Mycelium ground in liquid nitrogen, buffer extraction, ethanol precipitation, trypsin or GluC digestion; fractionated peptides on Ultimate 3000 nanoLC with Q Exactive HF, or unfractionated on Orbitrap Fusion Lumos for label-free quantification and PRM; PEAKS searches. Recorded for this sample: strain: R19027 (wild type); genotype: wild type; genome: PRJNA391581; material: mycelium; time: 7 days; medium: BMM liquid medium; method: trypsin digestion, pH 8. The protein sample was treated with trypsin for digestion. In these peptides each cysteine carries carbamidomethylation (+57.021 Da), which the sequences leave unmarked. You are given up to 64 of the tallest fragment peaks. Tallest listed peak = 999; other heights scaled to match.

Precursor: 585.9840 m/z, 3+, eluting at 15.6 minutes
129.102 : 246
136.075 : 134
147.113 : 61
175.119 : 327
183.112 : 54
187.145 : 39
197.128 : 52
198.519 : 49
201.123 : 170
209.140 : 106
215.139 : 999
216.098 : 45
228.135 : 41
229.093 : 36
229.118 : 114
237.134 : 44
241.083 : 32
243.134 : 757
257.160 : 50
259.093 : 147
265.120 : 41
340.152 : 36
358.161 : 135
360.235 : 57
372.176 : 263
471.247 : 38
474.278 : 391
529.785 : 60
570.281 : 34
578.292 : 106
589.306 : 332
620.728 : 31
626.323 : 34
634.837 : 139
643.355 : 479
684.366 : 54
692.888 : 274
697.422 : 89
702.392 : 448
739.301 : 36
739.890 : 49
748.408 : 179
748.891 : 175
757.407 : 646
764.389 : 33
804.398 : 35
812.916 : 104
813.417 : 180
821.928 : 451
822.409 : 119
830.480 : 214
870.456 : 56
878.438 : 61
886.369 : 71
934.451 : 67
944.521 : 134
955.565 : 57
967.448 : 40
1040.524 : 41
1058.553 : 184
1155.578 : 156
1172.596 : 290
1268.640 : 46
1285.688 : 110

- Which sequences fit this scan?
  IEEVLNNNKLDNGKR
ID confidence: secure, 99%

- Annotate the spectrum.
  175.12 = y1+, 360.24 = y3+, 474.28 = y4+, 589.31 = y5+, 702.39 = y6+, 830.48 = y7+, 944.52 = y8+, 1058.55 = y9+, 529.79 = y9++, 1172.60 = y10+, 1285.69 = y11+, 643.36 = y11++, 692.89 = y12++, 757.41 = y13++, 821.93 = y14++, 243.13 = b2+, 372.18 = b3+, 471.25 = b4+, 684.37 = y6-H2O+, 1155.58 = y10-NH3+, 578.29 = y10-NH3++, 634.84 = y11-NH3++, 748.41 = y13-H2O++, 748.89 = y13-NH3++, 812.92 = y14-H2O++, 813.42 = y14-NH3++, 215.14 = a2+, 201.12 = int EV-CO, 228.14 = int LN, 229.09 = int NN, 229.12 = int EV, 241.08 = int EE-H2O, 259.09 = int EE, 340.15 = int EEV-H2O, 358.16 = int EEV

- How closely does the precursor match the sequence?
  Against the calculated m/z of 585.9831, the error is +1.5 ppm.